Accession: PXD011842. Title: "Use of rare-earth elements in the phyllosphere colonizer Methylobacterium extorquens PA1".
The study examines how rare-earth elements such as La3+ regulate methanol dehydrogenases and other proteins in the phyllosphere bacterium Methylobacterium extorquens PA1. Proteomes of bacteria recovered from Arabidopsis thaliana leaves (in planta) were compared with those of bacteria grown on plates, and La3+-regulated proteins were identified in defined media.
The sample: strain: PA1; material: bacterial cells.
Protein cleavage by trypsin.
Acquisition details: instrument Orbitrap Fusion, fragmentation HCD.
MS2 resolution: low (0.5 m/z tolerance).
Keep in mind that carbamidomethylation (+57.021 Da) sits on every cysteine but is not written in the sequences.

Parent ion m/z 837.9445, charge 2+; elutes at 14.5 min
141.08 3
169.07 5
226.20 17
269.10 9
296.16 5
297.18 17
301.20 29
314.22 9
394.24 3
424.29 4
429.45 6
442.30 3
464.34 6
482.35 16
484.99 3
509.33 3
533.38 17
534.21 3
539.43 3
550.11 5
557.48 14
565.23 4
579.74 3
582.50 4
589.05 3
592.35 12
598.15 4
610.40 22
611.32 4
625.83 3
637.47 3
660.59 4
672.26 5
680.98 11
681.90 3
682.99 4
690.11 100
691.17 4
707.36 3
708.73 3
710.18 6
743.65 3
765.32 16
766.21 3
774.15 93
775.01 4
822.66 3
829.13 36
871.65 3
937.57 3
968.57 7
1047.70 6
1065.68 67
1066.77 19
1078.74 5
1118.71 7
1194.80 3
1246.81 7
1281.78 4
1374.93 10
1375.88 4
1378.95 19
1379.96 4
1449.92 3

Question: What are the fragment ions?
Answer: 690.11 (y14²⁺), 774.15 (y16²⁺), 1065.68 (y11), 829.13 (p-H2O²⁺), 301.20 (y3), 610.40 (b7), 1066.77 (y11+i), 1378.95 (y14), 297.18 (b4), 226.20 (b3), 533.38 (y11²⁺), 765.32 (b17²⁺ or y16-H2O²⁺), 557.48 (y5), 592.35 (b7-H2O), 680.98 (y14-H2O²⁺), 1374.93 (b15), 269.10 (a4), 1118.71 (b13), 968.57 (y10), 1246.81 (b14), 1047.70 (y11-H2O), 429.45 (y4), 1379.96 (y14+i), 582.50 (a7), 1375.88 (b15+i), 1281.78 (y13), 598.15 (y12²⁺), 611.32 (b7+i), 394.24 (b5), 743.65 (y7), 1449.92 (y15), 539.43 (y5-H2O), 871.65 (y9), 1194.80 (y12), 707.36 (b8), 484.99 (y10²⁺)

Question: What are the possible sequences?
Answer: GAPAPSEPPGAADKKPGK [99%]

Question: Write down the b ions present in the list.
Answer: b3, b4, b5, b7, b8, b13, b14 and b15.

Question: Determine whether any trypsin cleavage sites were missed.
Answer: 1: after K14.